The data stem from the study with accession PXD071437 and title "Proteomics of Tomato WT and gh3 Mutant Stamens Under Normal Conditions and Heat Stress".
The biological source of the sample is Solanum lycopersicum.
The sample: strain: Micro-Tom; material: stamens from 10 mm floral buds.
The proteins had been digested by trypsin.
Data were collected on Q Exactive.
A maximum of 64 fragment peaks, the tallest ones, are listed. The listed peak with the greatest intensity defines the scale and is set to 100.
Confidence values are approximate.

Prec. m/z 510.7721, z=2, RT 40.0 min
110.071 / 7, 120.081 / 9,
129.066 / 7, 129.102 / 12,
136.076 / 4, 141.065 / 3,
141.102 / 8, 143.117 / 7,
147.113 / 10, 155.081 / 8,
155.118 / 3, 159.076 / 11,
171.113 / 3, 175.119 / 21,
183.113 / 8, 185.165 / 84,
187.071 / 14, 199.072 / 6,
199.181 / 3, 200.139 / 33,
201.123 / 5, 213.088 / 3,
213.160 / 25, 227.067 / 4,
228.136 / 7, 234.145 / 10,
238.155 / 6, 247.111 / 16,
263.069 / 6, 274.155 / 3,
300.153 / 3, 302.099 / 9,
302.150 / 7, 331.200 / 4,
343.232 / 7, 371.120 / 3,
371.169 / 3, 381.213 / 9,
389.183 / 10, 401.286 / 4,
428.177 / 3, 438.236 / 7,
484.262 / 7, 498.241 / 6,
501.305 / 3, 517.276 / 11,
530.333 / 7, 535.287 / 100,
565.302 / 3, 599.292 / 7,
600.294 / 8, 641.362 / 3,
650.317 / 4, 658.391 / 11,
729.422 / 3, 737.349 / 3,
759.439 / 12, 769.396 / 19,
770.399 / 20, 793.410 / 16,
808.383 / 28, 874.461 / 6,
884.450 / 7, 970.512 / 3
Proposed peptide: LVASDPGFSK
Probability correct: 0.99
Runners-up: none
Modified residues: none
Elemental formula: C46H73N11O15
Theoretical neutral mass: 1019.5288 Da
Precursor mass error: +0.9 ppm
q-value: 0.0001
Measured neutral mass: 1019.530 Da
What each peak is: 535.287 (y5); 185.165 (a2); 808.383 (y8); 213.160 (b2); 129.102 (y1-H2O); 517.276 (y5-H2O); 159.076 (internal AS); 234.145 (y2); 147.113 (y1); 389.183 (internal PGFS); 381.213 (y3); 120.081 (F immonium); 155.081 (internal PG); 302.150 (internal PGF); 438.236 (y4); 143.117 (internal VA-CO); 650.317 (y6); 171.113 (internal VA); 565.302 (b6-H2O); 141.065 (internal AS-H2O); 213.088 (internal DP); 737.349 (y7)